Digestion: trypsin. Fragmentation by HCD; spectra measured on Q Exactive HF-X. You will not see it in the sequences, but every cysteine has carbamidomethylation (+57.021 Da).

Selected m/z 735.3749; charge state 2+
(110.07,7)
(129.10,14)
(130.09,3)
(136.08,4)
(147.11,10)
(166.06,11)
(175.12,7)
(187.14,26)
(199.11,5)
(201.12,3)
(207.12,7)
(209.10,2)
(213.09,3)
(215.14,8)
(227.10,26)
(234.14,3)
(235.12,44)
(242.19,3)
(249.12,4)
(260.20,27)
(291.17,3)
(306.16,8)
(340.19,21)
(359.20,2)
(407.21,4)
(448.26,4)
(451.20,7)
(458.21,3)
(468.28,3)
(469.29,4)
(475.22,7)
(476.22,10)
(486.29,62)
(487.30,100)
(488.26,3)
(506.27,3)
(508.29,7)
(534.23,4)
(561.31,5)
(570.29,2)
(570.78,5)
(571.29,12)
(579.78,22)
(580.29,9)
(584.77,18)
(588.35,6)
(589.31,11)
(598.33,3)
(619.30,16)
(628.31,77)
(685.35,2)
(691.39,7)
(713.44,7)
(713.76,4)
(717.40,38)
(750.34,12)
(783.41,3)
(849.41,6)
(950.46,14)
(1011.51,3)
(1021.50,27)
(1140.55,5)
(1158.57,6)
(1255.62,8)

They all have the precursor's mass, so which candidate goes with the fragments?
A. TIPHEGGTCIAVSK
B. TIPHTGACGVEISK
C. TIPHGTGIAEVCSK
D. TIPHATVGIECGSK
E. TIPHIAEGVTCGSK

The answer is D.

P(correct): 99%
Explained peaks:
- 628.31: y12^2
- 1021.50: y10
- 187.14: a2
- 579.78: y11^2
- 619.30: y12-H2O^2
- 950.46: y9
- 129.10: y1-H2O
- 750.34: y7
- 147.11: y1
- 215.14: b2
- 1255.62: y12
- 306.16: internal-PHA
- 110.07: imm(H)
- 451.20: y4
- 1158.57: y11
- 849.41: y8
- 570.78: y11-H2O^2
- 1140.55: y11-H2O
- 407.21: internal-PHAT
- 234.14: y2
- 291.17: y3
- 130.09: y1-NH3
- 506.27: internal-PHATV